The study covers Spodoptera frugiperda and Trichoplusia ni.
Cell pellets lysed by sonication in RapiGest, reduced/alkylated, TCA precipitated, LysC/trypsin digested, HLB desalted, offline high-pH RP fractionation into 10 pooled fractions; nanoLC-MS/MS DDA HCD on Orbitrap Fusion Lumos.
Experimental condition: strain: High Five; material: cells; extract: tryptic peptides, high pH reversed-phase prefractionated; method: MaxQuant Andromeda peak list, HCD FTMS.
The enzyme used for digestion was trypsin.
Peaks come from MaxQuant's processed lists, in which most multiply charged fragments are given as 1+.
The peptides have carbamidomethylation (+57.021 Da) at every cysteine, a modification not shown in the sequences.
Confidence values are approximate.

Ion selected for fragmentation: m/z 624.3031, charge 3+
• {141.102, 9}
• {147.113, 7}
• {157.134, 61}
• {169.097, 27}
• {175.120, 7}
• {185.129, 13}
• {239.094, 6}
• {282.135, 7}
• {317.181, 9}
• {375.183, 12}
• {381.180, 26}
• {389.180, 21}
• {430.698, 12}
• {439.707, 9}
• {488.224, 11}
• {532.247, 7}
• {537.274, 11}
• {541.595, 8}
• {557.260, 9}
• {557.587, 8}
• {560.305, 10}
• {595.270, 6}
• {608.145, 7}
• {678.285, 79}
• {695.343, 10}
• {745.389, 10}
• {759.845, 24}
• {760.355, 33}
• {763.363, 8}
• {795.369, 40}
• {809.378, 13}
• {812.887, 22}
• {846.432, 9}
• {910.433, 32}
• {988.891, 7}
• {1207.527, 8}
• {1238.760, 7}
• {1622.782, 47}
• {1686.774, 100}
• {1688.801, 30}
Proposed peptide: ALPAAEGHDVTNASGVSM[Oxidation]K (confidence 99%)
PTMs: oxidation on M18 | Error: -0.9 ppm | Bonds covered: 9 of 18 | Protein match: Centrosomin isoform X1 (LOC113501081, A0A7E5WBV2) | Observed mass: 1869.887 Da | Residues the ladder does not order: A1-L2, A5-V10, A13-S14, G15-V16, S17-M18
Identified fragments:
147.113,y(1)
381.180,y(3)
537.274,y(5)
695.343,y(7)
809.378,y(8)
910.433,y(9)
759.845,y(15)^2
795.369,y(16)^2
1686.774,y(17)
185.129,b(2)
317.181,y(3)-CH4SO
560.305,y(6)-CH4SO
745.389,y(8)-CH4SO
846.432,y(9)-CH4SO
763.363,y(16)-CH4SO^2
1622.782,y(17)-CH4SO
157.134,a(2)
141.102,PA-CO internal
169.097,PA internal